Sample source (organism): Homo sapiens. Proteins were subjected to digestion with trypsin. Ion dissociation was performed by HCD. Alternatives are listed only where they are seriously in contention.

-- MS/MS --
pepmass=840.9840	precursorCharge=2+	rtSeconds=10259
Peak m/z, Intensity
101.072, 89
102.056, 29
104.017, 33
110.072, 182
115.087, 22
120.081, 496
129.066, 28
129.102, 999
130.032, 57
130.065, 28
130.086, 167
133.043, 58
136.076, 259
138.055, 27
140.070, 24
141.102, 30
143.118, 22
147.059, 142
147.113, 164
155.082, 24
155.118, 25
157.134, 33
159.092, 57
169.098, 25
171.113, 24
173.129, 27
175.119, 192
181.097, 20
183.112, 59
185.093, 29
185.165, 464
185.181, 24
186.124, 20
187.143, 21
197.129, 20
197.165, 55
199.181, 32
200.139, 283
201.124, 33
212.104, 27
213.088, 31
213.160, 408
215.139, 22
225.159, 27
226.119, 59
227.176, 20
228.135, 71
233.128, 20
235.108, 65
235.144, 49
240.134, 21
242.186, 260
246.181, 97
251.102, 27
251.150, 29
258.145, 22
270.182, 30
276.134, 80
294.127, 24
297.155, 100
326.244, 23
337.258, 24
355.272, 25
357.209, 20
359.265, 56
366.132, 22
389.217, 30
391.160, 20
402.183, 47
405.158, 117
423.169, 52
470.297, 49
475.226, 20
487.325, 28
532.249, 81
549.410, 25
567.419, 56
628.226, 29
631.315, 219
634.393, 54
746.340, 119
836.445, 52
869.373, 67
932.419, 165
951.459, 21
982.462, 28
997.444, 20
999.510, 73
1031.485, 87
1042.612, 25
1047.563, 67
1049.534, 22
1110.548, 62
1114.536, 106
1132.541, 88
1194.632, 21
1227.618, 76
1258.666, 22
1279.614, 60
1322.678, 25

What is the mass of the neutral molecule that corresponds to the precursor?
1679.953 Da, obtained as 2 × (m/z − 1.00728).

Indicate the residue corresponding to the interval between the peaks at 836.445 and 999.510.
The two peaks differ by 163.065; this matches tyrosine (Y), residue mass 163.063.

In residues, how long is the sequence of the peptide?
Peptide length = 14 residues.

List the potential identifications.
* VILKLDYSDFQIVK (confidence 99%)

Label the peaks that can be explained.
  147.113 y1
  246.181 y2
  359.265 y3
  487.325 y4
  634.393 y5
  836.445 y7
  999.510 y8
  1114.536 y9
  1227.618 y10
  213.160 b2
  326.244 b3
  567.419 b5
  1047.563 b9
  1194.632 b10
  1322.678 b11
  129.102 y1-H2O
  130.086 y1-NH3
  470.297 y4-NH3
  549.410 b5-H2O
  185.165 a2
  357.209 int KLD
  389.217 int FQI
  391.160 int DFQ
  101.072 Imm-Q
  120.081 Imm-F
  136.076 Imm-Y

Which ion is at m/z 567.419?
m/z 567.419: b5, the first 5 residues (VILKL), charge 1+.

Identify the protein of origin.
Acylphosphatase-1 (ACYP1, P07311), residues 86 to 99.

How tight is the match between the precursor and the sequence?
Theoretical m/z = 840.9822, thus error = +2.2 ppm.